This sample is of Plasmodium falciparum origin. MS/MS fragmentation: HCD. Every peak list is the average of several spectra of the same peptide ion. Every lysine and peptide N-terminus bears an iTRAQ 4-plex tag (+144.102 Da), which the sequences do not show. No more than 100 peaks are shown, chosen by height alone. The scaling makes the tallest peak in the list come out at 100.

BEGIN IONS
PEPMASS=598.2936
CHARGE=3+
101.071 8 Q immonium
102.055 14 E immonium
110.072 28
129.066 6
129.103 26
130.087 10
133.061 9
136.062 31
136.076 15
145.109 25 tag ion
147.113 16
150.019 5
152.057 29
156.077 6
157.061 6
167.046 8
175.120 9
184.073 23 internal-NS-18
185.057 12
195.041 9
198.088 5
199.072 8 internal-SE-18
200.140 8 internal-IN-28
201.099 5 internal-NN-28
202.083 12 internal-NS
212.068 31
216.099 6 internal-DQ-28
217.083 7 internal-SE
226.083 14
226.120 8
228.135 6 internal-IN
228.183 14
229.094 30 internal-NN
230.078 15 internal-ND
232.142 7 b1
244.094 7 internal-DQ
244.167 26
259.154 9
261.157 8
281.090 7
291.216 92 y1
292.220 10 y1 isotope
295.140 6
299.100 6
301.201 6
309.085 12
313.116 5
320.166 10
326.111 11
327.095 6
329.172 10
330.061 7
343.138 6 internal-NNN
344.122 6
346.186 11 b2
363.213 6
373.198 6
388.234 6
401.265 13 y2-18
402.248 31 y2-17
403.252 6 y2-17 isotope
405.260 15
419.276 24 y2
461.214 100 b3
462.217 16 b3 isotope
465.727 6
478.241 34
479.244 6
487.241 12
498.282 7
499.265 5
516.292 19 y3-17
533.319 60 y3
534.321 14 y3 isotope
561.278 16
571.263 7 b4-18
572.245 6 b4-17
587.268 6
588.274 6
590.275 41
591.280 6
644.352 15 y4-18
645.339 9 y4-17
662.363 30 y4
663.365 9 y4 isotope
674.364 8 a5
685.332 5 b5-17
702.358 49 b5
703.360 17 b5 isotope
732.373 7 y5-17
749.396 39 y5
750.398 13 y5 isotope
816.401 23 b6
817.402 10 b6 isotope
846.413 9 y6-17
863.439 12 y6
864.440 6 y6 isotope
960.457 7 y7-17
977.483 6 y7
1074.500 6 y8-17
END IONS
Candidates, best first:
- SNDQINNNSENQK 0.99
Elemental formula: C65[13C]6H117N23[15N]2O29; Cleavages seen: 11 of 12